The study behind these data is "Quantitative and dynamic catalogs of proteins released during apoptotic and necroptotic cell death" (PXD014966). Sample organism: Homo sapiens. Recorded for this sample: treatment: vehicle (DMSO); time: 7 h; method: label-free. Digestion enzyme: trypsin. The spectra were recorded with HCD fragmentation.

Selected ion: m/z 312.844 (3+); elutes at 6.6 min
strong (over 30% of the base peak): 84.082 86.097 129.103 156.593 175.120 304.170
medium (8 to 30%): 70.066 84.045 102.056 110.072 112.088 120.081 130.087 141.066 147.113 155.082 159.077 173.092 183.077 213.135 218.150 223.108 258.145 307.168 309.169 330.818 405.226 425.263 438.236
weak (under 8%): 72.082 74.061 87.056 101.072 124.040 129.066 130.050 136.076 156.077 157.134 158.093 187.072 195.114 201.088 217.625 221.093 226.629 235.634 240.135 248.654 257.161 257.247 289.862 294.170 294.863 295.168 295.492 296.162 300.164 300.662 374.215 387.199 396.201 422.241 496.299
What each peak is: y1 147.113 | y1²⁺ 74.061 | y3 422.241 | b2²⁺ 129.103 | b4²⁺ 258.145 | y1-NH3 130.087 | y2-H2O 257.161 | y6-NH3²⁺ 396.201 | b6-NH3²⁺ 387.199 | p-NH3³⁺ 307.168 | E-H2O immonium 84.045 | K-NH3 immonium 84.082 | Q immonium 101.072 | E immonium 102.056 | F immonium 120.081
Proposed peptides:
* KKEEFQK (possible, 60%)
Neutral mass: 935.510 Da